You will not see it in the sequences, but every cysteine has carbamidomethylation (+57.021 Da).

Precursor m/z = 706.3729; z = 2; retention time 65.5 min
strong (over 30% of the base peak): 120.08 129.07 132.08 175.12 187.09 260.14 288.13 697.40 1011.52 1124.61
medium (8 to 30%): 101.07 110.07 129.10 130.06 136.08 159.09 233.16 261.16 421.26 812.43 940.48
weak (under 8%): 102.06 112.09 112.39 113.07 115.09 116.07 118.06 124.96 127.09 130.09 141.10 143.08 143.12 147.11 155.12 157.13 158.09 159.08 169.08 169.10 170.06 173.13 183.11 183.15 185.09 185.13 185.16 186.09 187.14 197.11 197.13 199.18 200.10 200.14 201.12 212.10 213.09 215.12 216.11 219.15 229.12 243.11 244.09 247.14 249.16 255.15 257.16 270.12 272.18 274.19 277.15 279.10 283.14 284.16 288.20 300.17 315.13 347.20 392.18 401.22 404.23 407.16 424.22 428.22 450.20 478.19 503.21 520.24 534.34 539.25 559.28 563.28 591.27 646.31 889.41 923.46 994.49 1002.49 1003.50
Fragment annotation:
- immonium Q, 101.07
- immonium R-NH3, 112.09
- immonium F, 120.08
- immonium Y, 136.08
- int(LA-CO), 157.13
- y1-NH3, 158.09
- immonium W, 159.09
- y1, 175.12
- int(LA), 185.13
- int(AQ), 200.10
- int(FV-CO), 219.15
- int(LF-CO), 233.16
- int(FV), 247.14
- int(YL-CO), 249.16
- y2-NH3, 257.16
- a2, 260.14
- int(LF), 261.16
- b2-H2O, 270.12
- int(WL-CO), 272.18
- y2, 274.19
- int(YL), 277.15
- int(DY), 279.10
- b2, 288.13
- int(WL), 300.17
- int(AQD), 315.13
- int(DYL), 392.18
- b3, 401.22
- y3-NH3, 404.23
- int(QDY), 407.16
- y3, 421.26
- int(YLF), 424.22
- int(AQDY), 478.19
- int(QDYL), 520.24
- y4, 534.34
- int(DYLF), 539.25
- y5, 697.40
- y6, 812.43
- y7-NH3, 923.46
- y7, 940.48
- y8-NH3, 994.49
- y8, 1011.52
- y9, 1124.61
Sequence: TWLAQDYLFVR
How sure: firm
Elemental formula: C68H98N16O17
Monoisotopic mass: 1410.7296 Da
Precursor mass error: +1.2 ppm
Intensity explained: 65%
Backbone bonds with an ion: 9 of 10
Precursor neutral mass: 1410.731 Da

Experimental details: Peptides were generated by digestion with trypsin. Ion dissociation was performed by HCD.